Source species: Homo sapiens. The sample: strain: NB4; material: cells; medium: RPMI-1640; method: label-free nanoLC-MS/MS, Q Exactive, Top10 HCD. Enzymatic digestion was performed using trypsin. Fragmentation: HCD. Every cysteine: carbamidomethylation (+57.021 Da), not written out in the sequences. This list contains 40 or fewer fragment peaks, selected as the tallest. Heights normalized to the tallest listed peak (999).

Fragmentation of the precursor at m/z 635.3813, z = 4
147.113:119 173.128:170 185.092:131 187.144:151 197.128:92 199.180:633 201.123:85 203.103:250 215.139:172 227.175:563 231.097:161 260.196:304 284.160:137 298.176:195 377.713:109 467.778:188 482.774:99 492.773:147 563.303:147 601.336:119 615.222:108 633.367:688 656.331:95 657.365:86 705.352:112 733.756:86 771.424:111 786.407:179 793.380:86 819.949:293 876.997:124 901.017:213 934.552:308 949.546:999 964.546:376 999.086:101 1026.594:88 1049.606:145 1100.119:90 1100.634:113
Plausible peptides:
#1 ILITTVPPNLRKLDPELHLDIK (confidence 90%)
Modifications: none; Elemental formula: C117H200N30O32; Backbone bonds with an ion: 8 of 21; Residues whose order the peaks leave open: P7-D14, P15-D20
Assigned peaks: 147.113 y1 | 260.196 y2 | 964.546 y8 | 482.774 y8++ | 949.546 y16++ | 633.367 y16+++ | 999.086 y17++ | 1049.606 y18++ | 1100.119 y19++ | 733.756 y19+++ | 227.175 b2 | 199.180 a2 | 173.128 int(TV-CO) | 185.092 int(TT-H2O) | 187.144 int(IT-CO) | 197.128 int(VP) | 201.123 int(TV) | 203.103 int(TT) | 215.139 int(IT) | 298.176 int(TVP) | 705.352 int(PELHLD)